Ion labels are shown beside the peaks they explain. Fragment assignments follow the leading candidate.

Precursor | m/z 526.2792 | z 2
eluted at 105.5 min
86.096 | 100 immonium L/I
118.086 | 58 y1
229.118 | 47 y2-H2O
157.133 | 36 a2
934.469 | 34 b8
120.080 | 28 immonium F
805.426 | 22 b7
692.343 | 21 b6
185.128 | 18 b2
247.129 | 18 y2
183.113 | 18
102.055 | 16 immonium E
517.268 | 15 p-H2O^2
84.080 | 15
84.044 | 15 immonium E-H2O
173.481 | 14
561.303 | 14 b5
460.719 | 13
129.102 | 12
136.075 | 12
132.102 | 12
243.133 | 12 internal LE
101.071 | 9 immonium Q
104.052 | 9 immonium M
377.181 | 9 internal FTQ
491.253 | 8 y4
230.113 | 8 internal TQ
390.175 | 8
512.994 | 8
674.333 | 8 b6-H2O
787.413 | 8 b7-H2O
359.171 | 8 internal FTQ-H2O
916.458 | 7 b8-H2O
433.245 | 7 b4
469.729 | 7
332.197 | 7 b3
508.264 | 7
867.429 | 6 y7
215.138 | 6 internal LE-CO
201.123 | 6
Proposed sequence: ALFTQMLEV
Probability: 0.99
Modifications: none
Chemical formula: C48H78N10O14S
Error: +1.8 ppm

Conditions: The sample analysed here came from Homo sapiens. Recorded for this sample: run type: fraction series; strain: SK-N-MC expressing HLA-A*02:01; material: cells; health: Ewing sarcoma; treatment: interferon gamma; dose: 100 IU/mL; time: 24 h; extract: HLA class I peptides (bb7.2 immunoprecipitation); fraction: 8. Protease treatment was omitted before the peptides were measured. The mass spectrometer used was Orbitrap Fusion, with HCD as the fragmentation method.